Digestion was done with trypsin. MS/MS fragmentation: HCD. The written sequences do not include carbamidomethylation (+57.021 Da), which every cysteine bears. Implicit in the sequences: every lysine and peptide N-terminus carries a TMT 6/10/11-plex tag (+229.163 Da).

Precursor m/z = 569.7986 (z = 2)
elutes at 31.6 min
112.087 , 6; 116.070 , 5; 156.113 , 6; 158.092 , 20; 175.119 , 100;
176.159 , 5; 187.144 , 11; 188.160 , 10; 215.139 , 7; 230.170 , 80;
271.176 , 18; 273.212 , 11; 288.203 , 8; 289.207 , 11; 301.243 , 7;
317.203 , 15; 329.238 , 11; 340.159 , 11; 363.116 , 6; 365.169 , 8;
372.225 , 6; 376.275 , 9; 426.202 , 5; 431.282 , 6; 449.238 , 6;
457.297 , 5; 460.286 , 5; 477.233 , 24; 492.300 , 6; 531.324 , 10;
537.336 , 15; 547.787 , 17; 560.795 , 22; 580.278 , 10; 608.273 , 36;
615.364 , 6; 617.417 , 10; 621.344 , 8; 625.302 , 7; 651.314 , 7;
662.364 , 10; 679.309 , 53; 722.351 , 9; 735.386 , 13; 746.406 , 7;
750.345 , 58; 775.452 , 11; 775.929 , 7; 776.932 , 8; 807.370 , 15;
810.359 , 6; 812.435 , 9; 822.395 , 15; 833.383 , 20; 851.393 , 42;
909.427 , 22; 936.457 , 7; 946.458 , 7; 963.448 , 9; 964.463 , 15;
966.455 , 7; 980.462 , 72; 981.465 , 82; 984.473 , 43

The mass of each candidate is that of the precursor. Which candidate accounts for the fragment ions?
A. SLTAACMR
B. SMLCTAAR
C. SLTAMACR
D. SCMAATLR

D
Counting the matched b and y ions gives 6 for A, 4 for B, 6 for C and 12 for D.

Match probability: 99%
Marked peaks: 112.09 (imm R-NH3) | 158.09 (y1-NH3) | 175.12 (y1) | 187.14 (internal-TL-CO) | 215.14 (internal-TL) | 230.17 (whole tag) | 271.18 (y2-NH3) | 288.20 (y2) | 289.21 (a1) | 317.20 (b1) | 363.12 (internal-CMA) | 372.23 (y3-NH3) | 449.24 (a2) | 460.29 (y4) | 477.23 (b2) | 531.32 (y5) | 560.80 (precursor-H2O(2+)) | 580.28 (a3) | 608.27 (b3) | 651.31 (a4) | 662.36 (y6) | 679.31 (b4) | 722.35 (a5) | 750.35 (b5) | 822.40 (y7) | 833.38 (b6-H2O) | 851.39 (b6)